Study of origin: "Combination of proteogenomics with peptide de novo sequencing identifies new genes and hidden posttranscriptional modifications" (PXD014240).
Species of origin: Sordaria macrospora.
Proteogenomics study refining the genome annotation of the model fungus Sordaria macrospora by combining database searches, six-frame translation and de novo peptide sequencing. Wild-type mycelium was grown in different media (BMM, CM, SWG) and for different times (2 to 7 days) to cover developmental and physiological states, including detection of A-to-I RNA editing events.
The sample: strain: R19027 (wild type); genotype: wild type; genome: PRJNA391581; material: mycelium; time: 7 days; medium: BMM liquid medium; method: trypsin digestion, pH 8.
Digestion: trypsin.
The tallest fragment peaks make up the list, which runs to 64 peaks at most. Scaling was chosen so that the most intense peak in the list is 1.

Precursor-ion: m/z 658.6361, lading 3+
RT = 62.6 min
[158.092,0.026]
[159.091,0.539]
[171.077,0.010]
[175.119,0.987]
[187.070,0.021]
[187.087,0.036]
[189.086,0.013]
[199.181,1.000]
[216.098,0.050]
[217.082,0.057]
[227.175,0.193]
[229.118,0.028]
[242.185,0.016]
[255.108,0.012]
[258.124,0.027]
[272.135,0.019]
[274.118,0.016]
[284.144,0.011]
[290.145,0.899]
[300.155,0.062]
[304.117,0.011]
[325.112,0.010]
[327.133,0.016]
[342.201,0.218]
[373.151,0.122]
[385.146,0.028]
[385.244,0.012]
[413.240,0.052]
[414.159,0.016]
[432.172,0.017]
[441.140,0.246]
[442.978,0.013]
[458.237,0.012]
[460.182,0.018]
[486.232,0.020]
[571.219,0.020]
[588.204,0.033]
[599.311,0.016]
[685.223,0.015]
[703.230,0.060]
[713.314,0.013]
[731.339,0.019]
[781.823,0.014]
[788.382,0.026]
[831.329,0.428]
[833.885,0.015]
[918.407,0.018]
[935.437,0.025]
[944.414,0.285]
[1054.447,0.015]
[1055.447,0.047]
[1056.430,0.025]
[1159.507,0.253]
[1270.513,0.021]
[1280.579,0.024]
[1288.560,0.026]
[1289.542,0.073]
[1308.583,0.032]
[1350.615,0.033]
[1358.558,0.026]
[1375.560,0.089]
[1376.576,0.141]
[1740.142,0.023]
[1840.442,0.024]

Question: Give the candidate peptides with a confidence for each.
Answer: LIDAWSESQLKDFC(triox)DR
Certainty: probable, 90%

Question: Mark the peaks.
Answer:
ion	m/z
y1	175.12
y2	290.15
y3	441.14
y4	588.20
y5	703.23
y6	831.33
y7	944.41
y9	1159.51
y10	1288.56
y11	1375.56
b2	227.18
b3	342.20
b4	413.24
b5	599.31
y1-NH3	158.09
y2-H2O	272.14
y5-H2O	685.22
y8-H2O	1054.45
y8-NH3	1055.45
y11-NH3	1358.56
b14-H2O++	833.89
a2	199.18
a4	385.24
internal DA	187.07
internal SE-CO	189.09
internal SQ	216.10
internal SE	217.08
internal ID	229.12
internal LK	242.19
internal AW	258.12
internal WS	274.12
internal IDA	300.16
internal DAW	373.15
internal SESQ	432.17
internal DAWS	460.18
internal IDAW	486.23
Imm-W	159.09